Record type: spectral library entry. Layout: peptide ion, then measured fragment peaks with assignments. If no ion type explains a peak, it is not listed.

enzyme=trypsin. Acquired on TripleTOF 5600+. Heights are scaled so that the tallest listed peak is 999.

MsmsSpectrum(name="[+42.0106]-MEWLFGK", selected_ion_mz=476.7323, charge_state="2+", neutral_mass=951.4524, m_z=np.array([174.060, 204.136, 300.170, 303.096, 351.201, 461.190, 464.285, 576.276, 650.357, 779.417]), height=np.array([462, 175, 116, 247, 980, 116, 752, 117, 809, 999]), label=["b(1)", "y(2)", "internal-WL", "b(2)", "y(3)", "a(3)", "y(4)", "internal-EWLF", "y(5)", "y(6)"])
Chance of being right: 0.99

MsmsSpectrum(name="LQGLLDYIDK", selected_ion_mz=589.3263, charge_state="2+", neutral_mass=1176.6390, m_z=np.array([225.127, 242.150, 262.137, 538.289, 653.320, 879.479, 916.498, 936.510, 1047.539, 1064.572]), height=np.array([252, 277, 234, 208, 351, 158, 83, 999, 227, 184]), label=["b(2)-NH3", "b(2)", "y(2)", "y(4)", "y(5)", "y(7)", "b(8)", "y(8)", "y(9)-NH3", "y(9)"])
Chance of being right: 0.99

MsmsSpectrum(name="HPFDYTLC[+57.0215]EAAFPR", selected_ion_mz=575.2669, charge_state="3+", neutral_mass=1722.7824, m_z=np.array([120.081, 133.042, 235.114, 255.146, 272.168, 290.080, 360.156, 361.117, 364.181, 419.247, 479.211, 490.276, 497.214, 561.315, 660.281, 690.355, 743.326, 761.326, 832.375, 850.393, 856.411, 874.413, 1034.453, 1216.524]), height=np.array([84, 96, 168, 263, 231, 251, 72, 180, 108, 485, 75, 997, 72, 918, 195, 999, 359, 745, 172, 662, 244, 601, 96, 91]), label=["imm(F)", "imm(C(cam))", "b(2)", "y(2)-NH3", "y(2)", "internal-C[+57.0215]E", "internal-PFD", "internal-C[+57.0215]EA", "b(3)-H2O", "y(3)", "b(4)-H2O", "y(4)", "b(4)", "y(5)", "b(5)", "y(6)", "b(6)-H2O", "b(6)", "y(7)-H2O", "y(7)", "b(7)-H2O", "b(7)", "b(8)", "b(10)-H2O"])
Chance of being right: 0.99

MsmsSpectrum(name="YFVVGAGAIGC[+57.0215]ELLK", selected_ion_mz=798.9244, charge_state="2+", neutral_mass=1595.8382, m_z=np.array([120.082, 136.077, 171.148, 199.146, 219.151, 247.144, 257.123, 260.197, 283.145, 311.140, 347.102, 373.279, 410.209, 460.187, 502.332, 662.367, 719.376, 832.457, 903.500, 960.523, 1031.557, 1088.584, 1187.654, 1286.710]), height=np.array([65, 102, 32, 28, 33, 46, 51, 39, 710, 955, 60, 47, 410, 87, 39, 57, 360, 215, 64, 442, 150, 999, 663, 226]), label=["imm(F)", "imm(Y)", "internal-VV-CO", "internal-VV", "internal-FV-CO", "internal-FV", "internal-GAGA", "y(2)", "a(2)", "b(2)", "internal-GC[+57.0215]E", "y(3)", "b(3)", "internal-IGC[+57.0215]E", "y(4)", "y(5)", "y(6)", "y(7)", "y(8)", "y(9)", "y(10)", "y(11)", "y(12)", "y(13)"])
Chance of being right: 0.99

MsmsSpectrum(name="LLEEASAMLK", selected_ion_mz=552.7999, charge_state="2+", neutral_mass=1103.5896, m_z=np.array([147.113, 199.180, 215.140, 227.174, 243.135, 260.195, 356.214, 372.177, 391.243, 439.720, 462.268, 485.267, 496.257, 549.306, 556.291, 620.336, 731.377, 732.357, 749.388, 860.418, 878.429, 991.511]), height=np.array([11, 360, 29, 204, 31, 45, 56, 15, 38, 13, 38, 17, 17, 134, 13, 121, 36, 11, 279, 84, 999, 109]), label=["y(1)", "a(2)", "internal-LE-CO", "b(2)", "internal-LE", "y(2)", "b(3)", "internal-LEE", "y(3)", "y(8)(2+)", "y(4)", "b(4)", "y(9)(2+)", "y(5)", "b(5)", "y(6)", "y(7)-H2O", "y(7)-NH3", "y(7)", "y(8)-H2O", "y(8)", "y(9)"])
Chance of being right: 0.99

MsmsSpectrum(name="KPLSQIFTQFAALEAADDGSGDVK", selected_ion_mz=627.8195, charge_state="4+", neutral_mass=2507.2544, m_z=np.array([120.080, 246.182, 276.137, 377.180, 418.237, 505.263, 554.338, 562.288, 622.338, 658.365, 666.868, 667.402, 677.303, 686.390, 787.939, 792.340, 814.483, 863.373, 915.523, 1063.456, 1332.747, 1427.815, 1627.856]), height=np.array([581, 345, 166, 136, 333, 334, 250, 583, 178, 251, 166, 220, 688, 167, 168, 999, 409, 356, 291, 333, 84, 219, 272]), label=["imm(F)", "y(2)", "internal-QF", "internal-FTQ", "y(4)", "y(5)", "b(5)", "y(6)", "b(11)-H2O(2+)", "b(12)-NH3(2+)", "b(12)(2+)", "b(6)", "y(7)", "internal-PLSQIF", "b(14)(2+)", "y(8)", "b(7)", "y(9)", "b(8)", "y(11)", "b(12)", "b(13)-H2O", "b(15)-H2O"])
Chance of being right: 0.99